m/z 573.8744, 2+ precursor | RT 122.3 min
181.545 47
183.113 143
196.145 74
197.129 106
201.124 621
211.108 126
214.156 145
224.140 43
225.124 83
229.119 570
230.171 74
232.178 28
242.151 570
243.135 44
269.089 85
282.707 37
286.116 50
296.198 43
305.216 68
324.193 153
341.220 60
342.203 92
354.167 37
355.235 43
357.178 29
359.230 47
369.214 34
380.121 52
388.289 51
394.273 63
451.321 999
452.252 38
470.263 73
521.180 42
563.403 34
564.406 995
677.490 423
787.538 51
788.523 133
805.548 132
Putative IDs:
1. EVLQLLK(tmtpro) (unlikely)
2. EVLQILK(tmtpro) (unlikely)
3. EVIQILK(tmtpro) (unlikely)
4. EVIQLIK(tmtpro) (unlikely)
I/L variants: identical fragment masses.
Ions assigned for the leading candidate:
451.32	y1
564.41	y2
677.49	y3
805.55	y4
229.12	b2
342.20	b3
470.26	b4
787.54	y4-H2O
788.52	y4-NH3
211.11	b2-H2O
324.19	b3-H2O
452.25	b4-H2O
201.12	a2
214.16	int(LQ-CO)
242.15	int(LQ)
341.22	int(VLQ)
355.24	int(LQL)
305.22	cleaved tag

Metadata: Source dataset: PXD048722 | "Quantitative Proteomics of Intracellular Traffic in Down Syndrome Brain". Sample: Mus musculus. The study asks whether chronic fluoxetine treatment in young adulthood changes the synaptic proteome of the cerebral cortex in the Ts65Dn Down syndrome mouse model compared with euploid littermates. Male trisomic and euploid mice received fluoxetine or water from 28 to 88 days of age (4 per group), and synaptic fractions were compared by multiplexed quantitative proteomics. Cortex synaptic (Triton-insoluble) fraction; urea/thiourea extraction, barocycler trypsin digestion, TMTpro 16plex labelling, high-pH reversed-phase fractionation with concatenation; nanoLC C18 on Orbitrap Eclipse with FAIMS (CV -45/-60/-75), HCD MS2. Recorded for this sample: strain: Ts65Dn x B6C3F1 offspring; material: cerebral cortex synaptic fraction; extract: Triton-insoluble synaptic fraction. Peptides were generated by digestion with trypsin.